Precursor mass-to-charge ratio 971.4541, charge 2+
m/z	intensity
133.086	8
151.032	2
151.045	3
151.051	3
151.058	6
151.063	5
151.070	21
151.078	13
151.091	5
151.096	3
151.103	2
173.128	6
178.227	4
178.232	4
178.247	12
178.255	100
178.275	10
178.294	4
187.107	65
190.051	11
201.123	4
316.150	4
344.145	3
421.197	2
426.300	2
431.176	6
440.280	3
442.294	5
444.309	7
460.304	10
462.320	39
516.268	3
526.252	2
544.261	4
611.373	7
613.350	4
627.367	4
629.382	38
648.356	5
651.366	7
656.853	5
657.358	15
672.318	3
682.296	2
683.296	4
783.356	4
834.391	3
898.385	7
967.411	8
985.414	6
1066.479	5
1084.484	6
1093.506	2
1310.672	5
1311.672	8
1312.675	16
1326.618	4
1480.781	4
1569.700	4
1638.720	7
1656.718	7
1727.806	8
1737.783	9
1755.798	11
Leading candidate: SLDDLQPWHSFGADSVPA, 0.99
Formula: C87H124N22O29
Intensity explained: 25%
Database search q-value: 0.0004
Protein: Amyloid-beta precursor protein (APP, P05067)
Observed mass: 1940.894 Da
Order taken from the database: S1-L2, P7-F11, G12-D14, P17-A18
Marked peaks:
133.086	8	unknown
151.032	2	unknown
151.045	3	unknown
151.051	3	unknown
151.058	6	unknown
151.063	5	unknown
151.070	21	unknown
151.078	13	unknown
151.091	5	unknown
151.096	3	unknown
151.103	2	unknown
173.128	6	a2
178.227	4	unknown
178.232	4	unknown
178.247	12	unknown
178.255	100	unknown
178.275	10	unknown
178.294	4	unknown
187.107	65	y2
190.051	11	unknown
201.123	4	b2
316.150	4	b3
344.145	3	LDD internal
421.197	2	PWH internal
426.300	2	unknown
431.176	6	b4
440.280	3	unknown
442.294	5	unknown
444.309	7	unknown
460.304	10	unknown
462.320	39	unknown
516.268	3	a5
526.252	2	b5-H2O
544.261	4	b5
611.373	7	unknown
613.350	4	unknown
627.367	4	unknown
629.382	38	unknown
648.356	5	unknown
651.366	7	unknown
656.853	5	unknown
657.358	15	unknown
672.318	3	b6
682.296	2	unknown
683.296	4	unknown
783.356	4	unknown
834.391	3	unknown
898.385	7	unknown
967.411	8	unknown
985.414	6	unknown
1066.479	5	unknown
1084.484	6	unknown
1093.506	2	unknown
1310.672	5	unknown
1311.672	8	unknown
1312.675	16	unknown
1326.618	4	b11
1480.781	4	unknown
1569.700	4	b14
1638.720	7	b15-H2O
1656.718	7	b15
1727.806	8	a16
1737.783	9	b16-H2O
1755.798	11	b16

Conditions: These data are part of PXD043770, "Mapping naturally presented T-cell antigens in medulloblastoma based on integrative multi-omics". The sample analysed here came from Homo sapiens. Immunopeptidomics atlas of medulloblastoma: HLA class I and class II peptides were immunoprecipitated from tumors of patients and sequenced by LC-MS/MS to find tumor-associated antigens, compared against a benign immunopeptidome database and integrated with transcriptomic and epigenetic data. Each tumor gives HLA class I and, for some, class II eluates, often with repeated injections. Recorded for this sample: material: brain tumor tissue; clinical group: medulloblastoma; extract: HLA class II immunoprecipitation (Tü39 and L243). The workflow contained no protease digestion step. Spectra from Orbitrap Fusion Lumos, fragmentation method HCD.